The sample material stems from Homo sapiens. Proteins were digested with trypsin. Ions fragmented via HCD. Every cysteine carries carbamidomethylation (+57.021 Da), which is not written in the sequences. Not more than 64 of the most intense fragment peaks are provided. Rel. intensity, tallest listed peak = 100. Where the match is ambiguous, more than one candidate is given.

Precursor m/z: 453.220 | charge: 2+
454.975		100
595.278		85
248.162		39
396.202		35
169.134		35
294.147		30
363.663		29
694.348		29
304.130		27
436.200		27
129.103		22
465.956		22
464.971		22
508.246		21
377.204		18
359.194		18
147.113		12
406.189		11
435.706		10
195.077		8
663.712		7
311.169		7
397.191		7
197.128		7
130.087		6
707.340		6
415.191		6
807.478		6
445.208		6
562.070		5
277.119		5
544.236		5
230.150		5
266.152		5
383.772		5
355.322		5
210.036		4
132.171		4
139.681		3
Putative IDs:
  NPVSMETK	90%
Chemical formula: C37H64N10O14S | Matched intensity: 53% | Bonds covered: 7 of 7 | From protein: Little elongation complex subunit 2 (ICE2, Q659A1) | Residues: 953-960 | Order not fixed by the main ion series: none
Annotated peaks: 147.11 y1; 248.16 y2; 377.20 y3; 508.25 y4; 595.28 y5; 694.35 y6; 396.20 y7(2+); 311.17 b3; 129.10 y1-H2O; 130.09 y1-NH3; 230.15 y2-H2O; 359.19 y3-H2O; 195.08 b2-NH3; 294.15 b3-NH3; 169.13 PV-CO internal; 197.13 PV internal